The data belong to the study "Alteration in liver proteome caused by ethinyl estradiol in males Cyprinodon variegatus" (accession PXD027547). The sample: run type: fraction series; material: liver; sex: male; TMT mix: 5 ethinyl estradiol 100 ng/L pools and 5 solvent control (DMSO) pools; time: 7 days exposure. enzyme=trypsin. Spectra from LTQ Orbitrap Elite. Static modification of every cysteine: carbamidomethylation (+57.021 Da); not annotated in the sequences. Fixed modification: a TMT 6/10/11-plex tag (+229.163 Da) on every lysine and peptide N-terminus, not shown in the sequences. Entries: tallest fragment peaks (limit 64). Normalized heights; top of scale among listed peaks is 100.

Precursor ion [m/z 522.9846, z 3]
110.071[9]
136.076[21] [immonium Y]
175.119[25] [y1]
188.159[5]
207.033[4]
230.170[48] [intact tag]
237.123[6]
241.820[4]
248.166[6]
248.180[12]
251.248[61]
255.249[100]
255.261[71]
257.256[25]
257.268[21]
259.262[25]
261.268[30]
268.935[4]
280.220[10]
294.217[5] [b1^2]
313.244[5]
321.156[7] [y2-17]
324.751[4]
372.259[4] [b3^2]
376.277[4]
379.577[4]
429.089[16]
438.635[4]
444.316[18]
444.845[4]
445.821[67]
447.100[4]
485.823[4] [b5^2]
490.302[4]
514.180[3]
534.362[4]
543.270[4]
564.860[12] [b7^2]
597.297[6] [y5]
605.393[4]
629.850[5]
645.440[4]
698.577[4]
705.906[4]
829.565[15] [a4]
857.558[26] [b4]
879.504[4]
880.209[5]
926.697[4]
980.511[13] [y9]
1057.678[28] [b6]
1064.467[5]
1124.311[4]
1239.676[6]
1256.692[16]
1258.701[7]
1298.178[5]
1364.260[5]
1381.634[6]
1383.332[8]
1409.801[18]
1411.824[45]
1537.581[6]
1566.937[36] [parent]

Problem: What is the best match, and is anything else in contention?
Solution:
#1 KVGNLSATYR [confident, 99%]

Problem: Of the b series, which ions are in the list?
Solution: b1, b3, b4, b5, b6 and b7.

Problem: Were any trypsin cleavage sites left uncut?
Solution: It contains 1, located after K1.